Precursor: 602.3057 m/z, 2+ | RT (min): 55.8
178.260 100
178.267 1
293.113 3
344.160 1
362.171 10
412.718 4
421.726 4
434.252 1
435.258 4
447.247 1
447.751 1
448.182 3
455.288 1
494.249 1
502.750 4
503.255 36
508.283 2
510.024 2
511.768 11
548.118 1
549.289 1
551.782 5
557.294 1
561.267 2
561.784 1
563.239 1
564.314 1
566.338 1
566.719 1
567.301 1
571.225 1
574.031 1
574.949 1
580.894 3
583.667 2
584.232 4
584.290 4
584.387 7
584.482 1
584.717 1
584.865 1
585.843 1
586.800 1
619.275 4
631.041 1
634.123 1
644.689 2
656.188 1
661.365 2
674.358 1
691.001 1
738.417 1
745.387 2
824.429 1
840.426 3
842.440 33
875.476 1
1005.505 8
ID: TPYPAILHEY
Est. probability: 99%
Not ruled out: none in contention
Formula: C58H82N12O16; Calculated monoisotopic mass: 1202.5972 Da; Precursor mass error: -0.3 ppm; Intensity explained: 43%; Bond coverage: 8 of 9; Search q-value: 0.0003; Protein: Intraflagellar transport protein 80 homolog (IFT80, Q9P2H3); Location: 586-595; Order not fixed by the main ion series: A5-I6
Identified fragments:
178.260 100 none
178.267 1 none
293.113 3 y2-H2O
344.160 1 b3-H2O
362.171 10 b3
412.718 4 y7-H2O 2+
421.726 4 y7 2+
434.252 1 none
435.258 4 none
447.247 1 b8 2+
447.751 1 none
448.182 3 y3
455.288 1 none
494.249 1 y8-H2O 2+
502.750 4 none
503.255 36 y8 2+
508.283 2 none
510.024 2 none
511.768 11 b9 2+
548.118 1 none
549.289 1 none
551.782 5 y9 2+
557.294 1 none
561.267 2 y4
561.784 1 none
563.239 1 none
564.314 1 none
566.338 1 none
566.719 1 none
567.301 1 none
571.225 1 none
574.031 1 none
574.949 1 none
580.894 3 none
583.667 2 none
584.232 4 none
584.290 4 none
584.387 7 none
584.482 1 none
584.717 1 none
584.865 1 none
585.843 1 none
586.800 1 none
619.275 4 none
631.041 1 none
634.123 1 none
644.689 2 none
656.188 1 none
661.365 2 internal PAILHE
674.358 1 none
691.001 1 none
738.417 1 b7-H2O
745.387 2 y6
824.429 1 y7-H2O
840.426 3 none
842.440 33 y7
875.476 1 b8-H2O
1005.505 8 y8

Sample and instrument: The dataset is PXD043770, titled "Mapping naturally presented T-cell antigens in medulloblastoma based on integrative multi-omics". Material from Homo sapiens was analysed. Conditions of this sample: material: brain tumor tissue; clinical group: medulloblastoma; extract: HLA class I immunoprecipitation (W6/32). Peptides analyzed as is, no protease digest. The measurements used Orbitrap Fusion Lumos as the mass spectrometer and CID for fragmentation.